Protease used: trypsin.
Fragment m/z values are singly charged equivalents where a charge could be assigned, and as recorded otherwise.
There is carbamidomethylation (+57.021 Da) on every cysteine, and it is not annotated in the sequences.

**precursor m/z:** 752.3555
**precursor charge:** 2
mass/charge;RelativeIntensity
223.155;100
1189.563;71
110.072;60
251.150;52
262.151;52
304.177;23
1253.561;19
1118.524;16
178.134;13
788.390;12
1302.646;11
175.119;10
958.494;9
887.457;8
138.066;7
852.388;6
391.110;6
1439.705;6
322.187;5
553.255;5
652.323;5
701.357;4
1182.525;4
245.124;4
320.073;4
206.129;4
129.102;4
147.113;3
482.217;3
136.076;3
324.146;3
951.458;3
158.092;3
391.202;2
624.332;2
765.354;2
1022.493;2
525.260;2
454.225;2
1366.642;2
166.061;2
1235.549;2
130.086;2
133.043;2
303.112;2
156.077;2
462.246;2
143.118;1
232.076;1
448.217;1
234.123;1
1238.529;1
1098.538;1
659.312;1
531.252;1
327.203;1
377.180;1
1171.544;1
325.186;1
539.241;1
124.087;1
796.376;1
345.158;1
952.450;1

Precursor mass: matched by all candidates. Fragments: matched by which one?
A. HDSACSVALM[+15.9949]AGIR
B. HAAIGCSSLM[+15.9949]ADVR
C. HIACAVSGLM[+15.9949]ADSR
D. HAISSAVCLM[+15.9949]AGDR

HIACAVSGLM[+15.9949]ADSR, listed as C. In terms of matched b and y ions, the counts are 2 for A, 2 for B, 17 for C and 4 for D.

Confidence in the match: very high
Marked peaks: 175.12 [y1], 262.15 [y2], 377.18 [y3], 448.22 [y4], 765.35 [y7], 852.39 [y8], 951.46 [y9], 1022.49 [y10], 1182.53 [y11], 1253.56 [y12], 1366.64 [y13], 251.15 [b2], 322.19 [b3], 482.22 [b4], 553.26 [b5], 652.32 [b6], 796.38 [b8], 158.09 [y1-NH3], 245.12 [y2-NH3], 531.25 [y5-CH4SO], 701.36 [y7-CH4SO], 788.39 [y8-CH4SO], 887.46 [y9-CH4SO], 958.49 [y10-CH4SO], 1118.52 [y11-CH4SO], 1189.56 [y12-CH4SO], 1235.55 [y12-H2O], 1302.65 [y13-CH4SO], 304.18 [b3-H2O], 223.16 [a2], 454.23 [a4], 525.26 [a5], 624.33 [a6], 232.08 [int AC], 303.11 [int ACA], 345.16 [int IAC], 110.07 [immonium H], 133.04 [immonium C(cam)]